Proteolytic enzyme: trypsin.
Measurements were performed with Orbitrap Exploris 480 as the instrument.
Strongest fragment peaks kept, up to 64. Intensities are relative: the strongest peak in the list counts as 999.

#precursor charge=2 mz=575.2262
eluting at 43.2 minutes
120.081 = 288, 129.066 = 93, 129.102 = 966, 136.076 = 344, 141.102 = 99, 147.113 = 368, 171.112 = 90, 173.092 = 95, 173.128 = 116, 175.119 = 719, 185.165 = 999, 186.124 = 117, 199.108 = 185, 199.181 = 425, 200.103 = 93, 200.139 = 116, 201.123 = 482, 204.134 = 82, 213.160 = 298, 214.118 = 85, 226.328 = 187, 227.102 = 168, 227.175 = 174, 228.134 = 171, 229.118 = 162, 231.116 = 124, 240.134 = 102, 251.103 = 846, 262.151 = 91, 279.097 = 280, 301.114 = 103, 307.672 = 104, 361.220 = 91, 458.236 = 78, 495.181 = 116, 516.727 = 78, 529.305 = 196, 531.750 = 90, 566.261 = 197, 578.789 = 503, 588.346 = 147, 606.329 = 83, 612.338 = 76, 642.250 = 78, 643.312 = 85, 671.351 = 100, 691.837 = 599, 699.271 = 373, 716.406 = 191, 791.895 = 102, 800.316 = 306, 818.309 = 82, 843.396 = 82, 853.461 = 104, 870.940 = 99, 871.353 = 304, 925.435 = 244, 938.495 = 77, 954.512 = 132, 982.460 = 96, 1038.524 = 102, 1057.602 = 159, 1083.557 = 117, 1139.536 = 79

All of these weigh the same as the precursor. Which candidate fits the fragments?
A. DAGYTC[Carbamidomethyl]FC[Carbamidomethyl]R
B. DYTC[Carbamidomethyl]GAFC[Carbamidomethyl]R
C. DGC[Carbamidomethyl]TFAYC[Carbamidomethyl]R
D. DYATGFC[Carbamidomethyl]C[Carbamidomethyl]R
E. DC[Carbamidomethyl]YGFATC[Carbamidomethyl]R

It's D: DYATGFC[Carbamidomethyl]C[Carbamidomethyl]R. The matched b and y ions number 2 for A, 3 for B, 1 for C, 7 for D and 1 for E.

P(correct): 0.99
Peak identities:
- immonium F, 120.081
- immonium Y, 136.076
- y1, 175.119
- a2, 251.103
- b2, 279.097
- y3, 495.181
- y4, 642.250
- y5, 699.271
- y6, 800.316
- y7, 871.353
Probably mixed in: LVEVNGENVEKETHQQVVSR, 4+, precursor 574.30. Ions: b2 213.160, y2 262.151, y3 361.220, y5 588.346, b6 612.338, y6 716.406, y7 853.461, y8 954.512, y9 1083.557